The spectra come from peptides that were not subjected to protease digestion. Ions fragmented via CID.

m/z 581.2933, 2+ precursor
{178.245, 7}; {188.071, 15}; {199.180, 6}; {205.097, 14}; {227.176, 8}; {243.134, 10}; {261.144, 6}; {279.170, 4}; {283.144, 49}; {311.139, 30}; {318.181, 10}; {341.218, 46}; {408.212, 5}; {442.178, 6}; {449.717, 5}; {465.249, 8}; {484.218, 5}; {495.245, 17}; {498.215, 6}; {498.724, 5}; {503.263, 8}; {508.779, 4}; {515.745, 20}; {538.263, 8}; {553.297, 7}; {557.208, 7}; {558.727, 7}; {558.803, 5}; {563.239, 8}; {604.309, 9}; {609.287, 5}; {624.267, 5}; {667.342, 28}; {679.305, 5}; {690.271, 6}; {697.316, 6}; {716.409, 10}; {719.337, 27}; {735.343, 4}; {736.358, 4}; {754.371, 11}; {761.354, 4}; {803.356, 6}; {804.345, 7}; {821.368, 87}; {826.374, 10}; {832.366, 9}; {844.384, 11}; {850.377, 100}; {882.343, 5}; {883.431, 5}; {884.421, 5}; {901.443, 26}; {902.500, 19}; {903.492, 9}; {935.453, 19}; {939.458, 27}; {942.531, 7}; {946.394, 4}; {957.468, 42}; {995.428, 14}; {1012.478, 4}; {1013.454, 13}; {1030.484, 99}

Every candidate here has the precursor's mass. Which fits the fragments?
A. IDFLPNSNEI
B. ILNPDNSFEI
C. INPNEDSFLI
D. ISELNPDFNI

B, that is, ILNPDNSFEI. Count of matched b and y ions: 3 for A, 12 for B, 1 for C and 2 for D.

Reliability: secure, 99%
Explained peaks: a2 (199.18), b2 (227.18), y2-18 (243.13), y2 (261.14), b3 (341.22), y3 (408.21), y4 (495.25), b5 (553.30), y5 (609.29), b6 (667.34), int PDNSFE (690.27), b7-18 (736.36), b7 (754.37), y7-18 (803.36), y7-17 (804.35), y7 (821.37), b8-18 (883.43), b8-17 (884.42), b8 (901.44), b9-18 (1012.48), b9-17 (1013.45), b9 (1030.48)
Further peaks fit a co-eluting peptide: FYMDTSHLF [z=2] - y2 (279.17), b2 (311.14), b3 (442.18), y4 (503.26), b4 (557.21), y5 (604.31), y6 (719.34), y7 (850.38), b7 (882.34), b8 (995.43)